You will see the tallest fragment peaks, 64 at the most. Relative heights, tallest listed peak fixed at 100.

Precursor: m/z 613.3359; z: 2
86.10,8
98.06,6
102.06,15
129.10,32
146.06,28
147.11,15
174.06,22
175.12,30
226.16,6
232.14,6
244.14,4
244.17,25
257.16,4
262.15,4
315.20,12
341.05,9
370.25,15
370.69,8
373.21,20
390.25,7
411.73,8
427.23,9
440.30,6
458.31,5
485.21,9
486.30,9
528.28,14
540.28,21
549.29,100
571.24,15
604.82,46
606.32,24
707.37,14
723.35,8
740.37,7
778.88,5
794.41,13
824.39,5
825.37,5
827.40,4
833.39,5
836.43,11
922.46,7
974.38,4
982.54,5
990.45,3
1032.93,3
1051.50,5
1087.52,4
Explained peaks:
86.10: imm L/I
102.06: imm E
129.10: y1-H2O+
147.11: y1+
244.14: b2+
370.69: b7++
373.21: y3+
427.23: b8++
486.30: y4+
540.28: b10++
604.82: parent-NH3++
723.35: b7-NH3+
740.37: b7+
836.43: b8-NH3+
982.54: y9+
Call: SRGRGPELPEK - highly likely
Monoisotopic mass: 1224.6575 Da
Error: -0.2 ppm
Cleavages seen: 4 of 10
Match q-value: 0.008
Species: Mus musculus
Neutral mass: 1224.657 Da
Order taken from the database: S1-R2, G3-E7, P9-E10

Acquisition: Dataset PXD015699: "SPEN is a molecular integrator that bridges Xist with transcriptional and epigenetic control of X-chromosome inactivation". Species sampled: Mus musculus. Sample conditions: material: nuclear extract; extract: GFP-trap immunoprecipitate. Cleaved with trypsin. Spectra from Q Exactive HF-X, fragmentation method HCD.